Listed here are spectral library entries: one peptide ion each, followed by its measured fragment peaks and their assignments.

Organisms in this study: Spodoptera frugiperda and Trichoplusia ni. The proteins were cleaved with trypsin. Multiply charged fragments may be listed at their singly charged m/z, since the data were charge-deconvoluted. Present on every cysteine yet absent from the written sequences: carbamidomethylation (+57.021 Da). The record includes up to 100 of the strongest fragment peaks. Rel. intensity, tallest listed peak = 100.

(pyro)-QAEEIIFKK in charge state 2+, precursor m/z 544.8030
110.07 16
120.08 20 imm. F
127.05 2
129.07 2
129.10 78 y(1)-H2O
130.05 6
130.09 32 y(1)-NH3
136.08 13
141.10 3
142.12 2
143.12 24
147.11 81 y(1)
155.08 16 a(2)
156.08 2
157.06 2
157.13 3
158.09 3
159.09 6
167.08 2
169.10 4
171.08 2
171.11 4
173.09 2
173.13 5
175.12 12
183.06 3
183.08 15 b(2)
183.11 4
185.06 2
185.13 2
186.09 3
187.11 2
187.14 18
194.13 12
197.13 6
199.18 5
200.14 3
201.09 2
201.12 9
207.11 2
213.09 2
215.14 9
222.12 2
227.18 6
228.13 2
229.12 17
231.10 2
232.14 4
233.16 4
239.12 2
240.14 3
241.08 17
242.15 2
242.19 2
243.13 4
248.16 3
249.16 4
257.20 4 y(2)-H2O
258.14 9
259.09 18
260.20 14
275.21 16 y(2)
276.17 21
284.12 5 a(3)
286.14 100
312.12 18 b(3)
317.22 96
326.17 2
335.21 4
347.23 2
353.22 34
354.17 3 internal EEI-H2O
371.23 48
372.18 2 internal EEI
389.25 2 internal IFK
399.22 9
414.24 2
422.28 19 y(3)
423.15 3 b(4)-H2O
432.25 21
441.16 19 b(4)
461.21 2
466.30 8
526.25 3 a(5)
527.32 13
535.36 19 y(4)
554.25 4 b(5)
560.28 4
599.33 5
648.44 11 y(5)
651.38 2
659.35 4
670.31 3
678.37 3
746.40 3
759.48 6 y(6)-H2O
777.49 6 y(6)
874.49 2
882.45 5
888.52 5 y(7)-H2O
Match confidence: secure, 99%

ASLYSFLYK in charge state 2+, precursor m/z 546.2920
110.07 21
113.07 16
120.08 96 imm. F
128.11 4
129.07 6
129.10 53 y(1)-H2O
130.09 30 y(1)-NH3
131.08 54 a(2)
133.04 5
136.08 100 imm. Y
141.07 11 b(2)-H2O
141.10 3
143.12 6
147.11 54 y(1)
155.12 4
157.13 5
158.09 5
159.08 50 b(2)
169.10 5
169.13 3
171.11 6
173.13 63 internal SL-CO
174.06 5
175.12 22
180.10 3
183.06 6
183.11 9 internal SL-H2O
183.15 5
185.13 5
185.16 12
187.07 19
196.14 9
197.13 9
199.18 18
200.14 3
201.12 18 internal SL
207.11 12 internal SF-CO
211.14 5
213.16 7
214.12 7
214.15 8
215.14 6
219.15 11
223.11 4 internal YS-CO
224.14 4
226.16 3
227.18 11
228.13 4
233.09 6 internal YS-H2O
233.16 12 internal FL-CO
235.11 34 internal SF
242.15 4
244.13 3
247.14 8
249.16 42
251.10 11 internal YS
254.15 39 b(3)-H2O
261.16 19 internal FL
277.15 16 y(4)-NH3(2+)
286.14 13
292.17 13 y(2)-H2O
294.18 9
300.16 9
310.18 95 y(2)
330.18 6 internal SFL-H2O
334.14 16
346.18 9 internal SLY-H2O
348.19 40 internal SFL
362.17 17
364.19 11 internal SLY
380.16 51 internal YSF-H2O
398.17 31 internal YSF
408.22 5
423.26 32 y(3)
433.21 6
443.19 3
465.25 5
466.23 6
479.26 5
483.26 17
490.76 4
493.24 12
509.27 4
511.26 21 internal LYSF
570.33 20 y(4)
578.33 4
622.36 4
624.34 3
631.34 3
656.31 3
657.36 72 y(5)
691.42 5
732.39 6
735.44 5
802.41 6 y(6)-H2O
820.42 74 y(6)
863.45 5
879.46 5
933.51 16 y(7)
1020.54 5 y(8)
Match confidence: secure, 99%

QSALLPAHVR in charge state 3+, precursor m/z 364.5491
110.07 11 imm. H
116.07 1
120.08 24
126.06 7
129.07 1
129.10 2
131.08 4 internal SA-CO
136.08 6
141.10 6 internal PA-CO
154.05 1
157.13 8 internal AL-CO
158.09 2 y(1)-NH3
159.08 3 internal SA
169.10 6 internal PA
170.09 2
171.08 6
175.12 18 y(1)
177.10 2
181.06 1
183.15 4 internal LP-CO
185.13 6 internal AL
185.16 4
188.10 1 a(2)
195.09 1
197.09 1
197.13 2
198.09 4 b(2)-H2O
199.07 3 b(2)-NH3
199.18 21 internal LL-CO
205.10 2
206.13 9 y(3)(2+)
209.10 3 internal AH
209.14 1 internal HV-CO
211.14 2 internal LP
214.12 1
214.15 1
216.10 2 b(2)
224.10 1
227.14 1
227.18 3 internal LL
230.08 1
237.14 2 internal HV
241.65 6 y(4)(2+)
245.12 1
251.11 2
262.15 1
269.12 10 b(3)-H2O
272.16 3 internal SAL
274.19 7 y(2)
287.14 2 b(3)
288.20 1
306.16 4 internal PAH
308.17 1 internal AHV
341.22 3
345.22 6
354.21 6
355.20 2
361.22 3
382.21 17 b(4)-H2O
390.17 1
394.22 2 y(3)-NH3
405.22 2 internal PAHV
411.25 18 y(3)
465.26 2 y(4)-NH3
467.30 2
482.28 25 y(4)
492.27 1
495.29 7 b(5)-H2O
504.27 2
517.31 2
524.28 5
539.30 3
539.31 11
561.32 2
562.31 4 y(5)-NH3
579.34 100 y(5)
581.30 11
654.33 10
664.32 2
671.33 1
692.42 9 y(6)
734.32 2
751.34 3
751.35 2
768.37 16
779.34 3
850.41 1
867.44 3
Match confidence: secure, 99%

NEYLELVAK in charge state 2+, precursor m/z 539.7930
110.07 20
112.09 4
115.09 6
116.07 6
119.05 4
120.08 37
129.07 6
129.10 40 y(1)-H2O
130.09 21 y(1)-NH3
136.08 100 imm. Y
141.10 5
147.11 38 y(1)
153.07 4
157.06 14
158.09 11
169.10 4
169.13 6
171.08 14
173.13 4
175.12 83
181.06 18
183.11 8
183.15 11
185.06 15
185.09 5
185.17 9
188.07 10
197.13 11
198.09 9
199.07 34
199.18 7
200.14 11 y(2)-H2O
201.12 10 y(2)-NH3
211.14 9
213.09 9
213.16 6
215.14 12
216.10 70 a(2)
218.15 50 y(2)
223.11 5
225.12 5
226.08 33 b(2)-H2O
226.15 6
227.07 6 b(2)-NH3
229.12 5
233.10 14
233.16 12
241.08 6
243.13 36
244.09 38 b(2)
244.17 19
247.11 4
249.16 16
273.12 13
277.15 19
303.10 13
317.22 30 y(3)
325.19 14
331.09 9
340.18 10
342.20 8 internal ELV
345.11 8
348.12 8
356.22 25 internal LEL
360.15 10
373.10 13
406.20 33 internal EYL
407.15 13 b(3)
416.18 4
430.30 24 y(4)
455.29 6 internal LELV
490.22 6
491.28 4
503.29 12
505.27 5
519.28 19 internal YLEL
522.23 11
523.21 12
545.22 4
552.26 5
559.35 31 y(5)
568.35 20
602.36 8
615.23 4
630.33 4
639.38 8
648.33 6
672.43 40 y(6)
703.41 5
718.33 7
730.39 4
758.38 9
800.43 4
802.41 5
817.45 24
835.49 23 y(7)
879.46 11
946.49 7
964.54 5 y(8)
974.52 11
Match confidence: secure, 99%

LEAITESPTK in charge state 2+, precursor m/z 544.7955
110.07 39
112.09 3
115.09 5
116.07 4
120.08 15
129.07 4
129.10 44 y(1)-H2O
130.05 4
130.09 19 y(1)-NH3
133.04 4
136.08 21
141.10 3
143.08 3
143.12 3
147.11 34 y(1)
152.11 4
155.08 5
155.12 3
157.10 5 internal SP-CO
157.13 18 internal AI-CO
158.09 6
159.08 4
166.06 3
166.09 8
169.10 4
169.13 3
171.11 6 internal PT-CO
173.09 4 internal EA-CO
173.13 7
175.12 33
183.06 4
183.08 3 internal EA-H2O
183.11 4
183.15 4
185.09 5 internal SP
185.11 5
185.13 8 internal AI
185.16 4
187.07 3
187.14 4
197.13 10
199.11 8 internal PT
199.18 3
200.14 4
201.09 6 internal EA
201.12 6
212.10 3
213.09 4 internal TE-H2O
215.07 4
215.14 100 a(2)
217.08 3 internal ES
226.12 7
228.13 3
230.15 4 y(2)-H2O
231.10 6 internal TE
239.11 5
240.13 3
241.10 4
242.15 3
243.13 88 b(2)
244.17 5
246.13 7
248.16 9 y(2)
251.15 5
267.12 11
274.19 9
286.14 9 internal SPT
314.13 9 internal ESP
314.17 35 b(3)
318.13 7 internal TES
327.20 9 y(3)-H2O
345.21 67 y(3)
359.20 3
379.20 3
397.21 4
414.24 5 y(4)-H2O
432.25 43 y(4)
457.25 7
484.25 6
488.21 6
525.27 4
527.30 7
528.28 3
561.29 11 y(5)
602.33 3
603.24 6
644.32 6 y(6)-H2O
662.33 57 y(6)
703.31 5
735.32 3
747.33 3
757.39 3
775.42 23 y(7)
814.40 3
815.38 3
828.45 6 y(8)-H2O
844.42 6
846.46 60 y(8)
957.49 3 y(9)-H2O
975.50 14 y(9)
Match confidence: secure, 99%